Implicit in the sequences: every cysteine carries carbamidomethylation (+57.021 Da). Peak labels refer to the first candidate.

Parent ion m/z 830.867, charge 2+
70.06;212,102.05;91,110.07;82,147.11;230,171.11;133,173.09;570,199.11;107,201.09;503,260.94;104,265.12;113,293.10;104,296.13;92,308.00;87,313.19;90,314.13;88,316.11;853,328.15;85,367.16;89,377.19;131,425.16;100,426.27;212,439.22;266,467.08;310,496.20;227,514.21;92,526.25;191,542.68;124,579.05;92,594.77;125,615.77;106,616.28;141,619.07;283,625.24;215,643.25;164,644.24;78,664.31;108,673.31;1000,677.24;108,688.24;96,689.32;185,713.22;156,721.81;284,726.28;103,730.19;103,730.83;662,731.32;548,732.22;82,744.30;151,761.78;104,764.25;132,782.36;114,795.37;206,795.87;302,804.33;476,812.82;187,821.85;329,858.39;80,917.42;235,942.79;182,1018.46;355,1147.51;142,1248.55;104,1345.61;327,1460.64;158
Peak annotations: y1 +K 147.11 | y3 +YE 439.22 | y4 +S 526.25 | y5 +Y 689.32 | y6 +D 804.33 | y7 +L 917.42 | y8 +T 1018.46 | y9 +E 1147.51 | y10 +T 1248.55 | y11 +P 1345.61 | y11++ 673.31 | y12 +D 1460.64 | y12++ 730.83 | b2 +AE 201.09 | b3 +D 316.11 | b5 +PT 514.21 | b6 +E 643.25 | b7 +T 744.30 | y10-H2O++ 615.77 | y10-NH3++ 616.28 | y11-H2O++ 664.31 | y12-H2O++ 721.81 | b5-H2O 496.20 | b6-H2O 625.24 | b7-H2O 726.28 | a2 173.09 | prec-H2O++ 821.85 | int. PT 199.11 | int. DPT 314.13 | int. PTE 328.15 | imm P 70.06 | imm E 102.05
ID: AEDPTETLDYSYEK - 99%
Elemental formula: C72H105N15O30 | Calculated monoisotopic mass: 1659.7152 Da | Bond coverage: 11 of 13 | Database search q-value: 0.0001 | Taxon: Haloferax mediterranei

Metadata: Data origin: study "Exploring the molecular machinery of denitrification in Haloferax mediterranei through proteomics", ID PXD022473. Sample: Haloferax mediterranei ATCC 33500. The sample: strain: R-4 (ATCC 33500); material: membrane fraction (detergent micelles); genotype: wild type; treatment: anaerobic with 50 mM nitrate (denitrifying); time: 6 days anaerobic incubation; medium: 20% salt water with 0.5% yeast extract; extract: Triton X-100 solubilised membrane proteins; method: reversed-phase peptide LC, positive ESI QTOF, Auto MS/MS. Proteins were cut into peptides with trypsin. The experiment used CID for fragmentation.